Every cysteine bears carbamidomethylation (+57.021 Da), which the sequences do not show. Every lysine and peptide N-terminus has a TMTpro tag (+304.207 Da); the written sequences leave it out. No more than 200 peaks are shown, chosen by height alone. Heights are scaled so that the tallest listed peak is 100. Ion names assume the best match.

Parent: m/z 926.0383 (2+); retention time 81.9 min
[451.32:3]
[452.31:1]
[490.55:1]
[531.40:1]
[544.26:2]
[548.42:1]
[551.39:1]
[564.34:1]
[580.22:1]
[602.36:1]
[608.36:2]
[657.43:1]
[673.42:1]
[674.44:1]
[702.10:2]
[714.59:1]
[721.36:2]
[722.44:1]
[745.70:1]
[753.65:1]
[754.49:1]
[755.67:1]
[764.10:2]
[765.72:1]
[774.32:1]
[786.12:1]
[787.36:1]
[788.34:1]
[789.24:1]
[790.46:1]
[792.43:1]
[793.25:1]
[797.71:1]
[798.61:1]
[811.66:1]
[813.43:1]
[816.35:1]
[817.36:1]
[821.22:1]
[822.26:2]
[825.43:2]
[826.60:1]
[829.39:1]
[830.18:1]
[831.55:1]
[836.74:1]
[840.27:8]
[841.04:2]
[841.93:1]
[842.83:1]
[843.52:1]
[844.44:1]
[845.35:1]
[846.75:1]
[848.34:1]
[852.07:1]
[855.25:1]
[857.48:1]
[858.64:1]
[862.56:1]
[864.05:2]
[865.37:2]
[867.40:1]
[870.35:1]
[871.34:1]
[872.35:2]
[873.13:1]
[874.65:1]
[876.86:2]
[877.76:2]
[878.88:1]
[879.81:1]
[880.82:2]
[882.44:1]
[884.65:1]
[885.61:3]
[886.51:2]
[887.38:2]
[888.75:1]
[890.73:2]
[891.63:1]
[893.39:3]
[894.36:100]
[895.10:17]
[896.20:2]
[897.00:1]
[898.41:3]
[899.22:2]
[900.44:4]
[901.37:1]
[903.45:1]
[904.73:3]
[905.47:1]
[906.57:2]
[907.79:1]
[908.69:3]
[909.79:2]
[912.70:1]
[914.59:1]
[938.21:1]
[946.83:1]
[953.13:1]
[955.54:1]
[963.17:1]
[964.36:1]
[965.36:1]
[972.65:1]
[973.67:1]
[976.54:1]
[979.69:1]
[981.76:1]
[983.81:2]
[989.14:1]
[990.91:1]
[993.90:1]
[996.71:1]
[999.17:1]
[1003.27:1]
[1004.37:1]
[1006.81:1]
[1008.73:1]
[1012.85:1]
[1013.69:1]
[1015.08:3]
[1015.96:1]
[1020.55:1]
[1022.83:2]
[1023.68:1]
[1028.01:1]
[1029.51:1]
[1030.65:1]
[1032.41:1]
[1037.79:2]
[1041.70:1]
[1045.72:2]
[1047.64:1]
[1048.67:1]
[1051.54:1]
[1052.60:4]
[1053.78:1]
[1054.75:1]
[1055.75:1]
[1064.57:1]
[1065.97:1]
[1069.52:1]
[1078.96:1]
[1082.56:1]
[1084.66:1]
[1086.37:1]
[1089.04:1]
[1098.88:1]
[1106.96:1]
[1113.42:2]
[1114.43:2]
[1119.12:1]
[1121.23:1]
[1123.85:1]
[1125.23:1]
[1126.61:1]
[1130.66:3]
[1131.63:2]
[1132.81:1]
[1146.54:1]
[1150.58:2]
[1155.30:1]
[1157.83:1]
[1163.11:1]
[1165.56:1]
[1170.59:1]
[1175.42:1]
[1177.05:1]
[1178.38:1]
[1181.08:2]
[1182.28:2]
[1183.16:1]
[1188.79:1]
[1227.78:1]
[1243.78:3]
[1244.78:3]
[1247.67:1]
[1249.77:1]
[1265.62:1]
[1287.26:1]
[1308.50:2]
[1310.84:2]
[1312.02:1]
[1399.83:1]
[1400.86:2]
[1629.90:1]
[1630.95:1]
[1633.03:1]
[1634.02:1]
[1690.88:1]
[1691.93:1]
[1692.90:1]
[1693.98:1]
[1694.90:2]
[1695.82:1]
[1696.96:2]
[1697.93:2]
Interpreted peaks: 1130.66 -> y12, 1243.78 -> y13 +I, 893.39 -> a6, 1131.63 -> y12+i, 1244.78 -> y13+i
Suggested sequence: M[+15.9949]GVITVSGLAGLVSAR
Confidence: good
Modifications: oxidation on M1; Molecular formula: C74[13C]7H144N20[15N]2O24S; Precursor error: +0.0 ppm; Intensity explained: 4%; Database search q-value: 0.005; Species: Homo sapiens; Neutral mass: 1850.062 Da; Stretches of unproven order: M1-V3, T5-R16

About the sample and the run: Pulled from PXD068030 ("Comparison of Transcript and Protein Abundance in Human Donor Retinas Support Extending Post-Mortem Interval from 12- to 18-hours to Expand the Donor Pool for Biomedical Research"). The sample analysed here came from Homo sapiens. The peptides result from digestion with trypsin. Fragmentation was carried out by CID, with Orbitrap Eclipse as the instrument. Fragment masses are of low resolution, good to about 0.5 m/z.